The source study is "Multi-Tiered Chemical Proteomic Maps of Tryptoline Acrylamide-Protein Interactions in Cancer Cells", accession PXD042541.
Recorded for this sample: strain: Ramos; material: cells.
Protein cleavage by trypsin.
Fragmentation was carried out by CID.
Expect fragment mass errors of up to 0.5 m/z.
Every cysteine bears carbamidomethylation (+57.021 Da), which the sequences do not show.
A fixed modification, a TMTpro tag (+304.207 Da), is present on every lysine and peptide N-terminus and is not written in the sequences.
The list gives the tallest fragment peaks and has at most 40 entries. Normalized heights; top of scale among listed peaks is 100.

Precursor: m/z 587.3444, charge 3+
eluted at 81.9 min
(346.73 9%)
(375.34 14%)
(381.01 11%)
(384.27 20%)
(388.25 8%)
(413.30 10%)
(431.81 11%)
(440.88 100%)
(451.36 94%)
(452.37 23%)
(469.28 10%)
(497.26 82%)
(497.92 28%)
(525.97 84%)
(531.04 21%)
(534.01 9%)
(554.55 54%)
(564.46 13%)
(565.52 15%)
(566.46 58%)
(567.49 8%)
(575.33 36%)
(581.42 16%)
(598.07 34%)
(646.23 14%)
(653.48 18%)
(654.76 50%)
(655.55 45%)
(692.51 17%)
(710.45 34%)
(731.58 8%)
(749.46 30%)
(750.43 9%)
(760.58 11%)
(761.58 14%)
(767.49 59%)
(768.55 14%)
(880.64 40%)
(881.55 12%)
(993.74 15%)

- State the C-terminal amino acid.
  K (lysine).

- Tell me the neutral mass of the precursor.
  That works out to 1759.011 Da: (m/z − 1.00728) × 3.

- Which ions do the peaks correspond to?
  451.36 → y1
566.46 → y2
653.48 → y3
710.45 → y4
525.97 → b7²⁺
598.07 → b9²⁺
692.51 → y4-H2O
431.81 → y6-H2O²⁺ or b5-H2O²⁺
440.88 → y6²⁺ or b5²⁺
497.26 → y7²⁺ or b6²⁺
767.49 → y5 or b4
880.64 → y6 or b5
993.74 → y7 or b6
581.42 → parent-H2O³⁺
452.37 → y1 isotope
567.49 → y2 isotope

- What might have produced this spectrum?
  1. GEYILLGGSDK: confident

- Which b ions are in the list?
  b7 and b9.

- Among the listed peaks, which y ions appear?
  y1, y2, y3 and y4.

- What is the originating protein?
  Intraflagellar transport protein 122 homolog (IFT122, Q9HBG6), residues 292 to 302.

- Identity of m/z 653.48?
  m/z 653.48: y3, the last 3 residues (SDK), charge 1+.